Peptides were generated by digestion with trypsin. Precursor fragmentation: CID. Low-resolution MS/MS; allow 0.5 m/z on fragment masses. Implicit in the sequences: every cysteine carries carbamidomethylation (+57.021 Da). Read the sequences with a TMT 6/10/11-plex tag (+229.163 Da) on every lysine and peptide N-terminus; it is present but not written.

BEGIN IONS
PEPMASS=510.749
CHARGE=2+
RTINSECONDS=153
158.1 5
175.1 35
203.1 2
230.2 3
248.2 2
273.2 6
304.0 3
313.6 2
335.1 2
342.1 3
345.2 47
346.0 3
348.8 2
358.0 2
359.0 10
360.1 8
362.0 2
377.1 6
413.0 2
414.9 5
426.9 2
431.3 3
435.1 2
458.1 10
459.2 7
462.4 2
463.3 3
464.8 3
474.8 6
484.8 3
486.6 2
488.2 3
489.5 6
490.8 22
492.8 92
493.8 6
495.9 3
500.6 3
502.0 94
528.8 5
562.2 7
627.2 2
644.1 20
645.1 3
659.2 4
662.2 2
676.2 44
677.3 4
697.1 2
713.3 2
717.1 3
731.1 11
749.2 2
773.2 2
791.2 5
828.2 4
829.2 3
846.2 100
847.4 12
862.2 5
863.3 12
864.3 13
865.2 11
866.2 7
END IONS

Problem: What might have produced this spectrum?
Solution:
* DNGQSDR [0.98]

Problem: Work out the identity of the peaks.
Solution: 175.1 is y1, 345.2 is b1, 377.1 is y3, 431.3 is a2, 502.0 is prec-H2O(2+), 562.2 is y5, 627.2 is b4-NH3, 659.2 is y6-NH3, 676.2 is y6, 677.3 is y6 M+1, 713.3 is b5-H2O, 828.2 is b6-H2O, 846.2 is b6, 847.4 is b6 M+1

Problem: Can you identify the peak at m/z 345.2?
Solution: The ion at m/z 345.2 is b1, corresponding to the first residue (D), charge 1+.

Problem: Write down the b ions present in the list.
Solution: b1 and b6.

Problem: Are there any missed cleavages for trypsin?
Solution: There are none.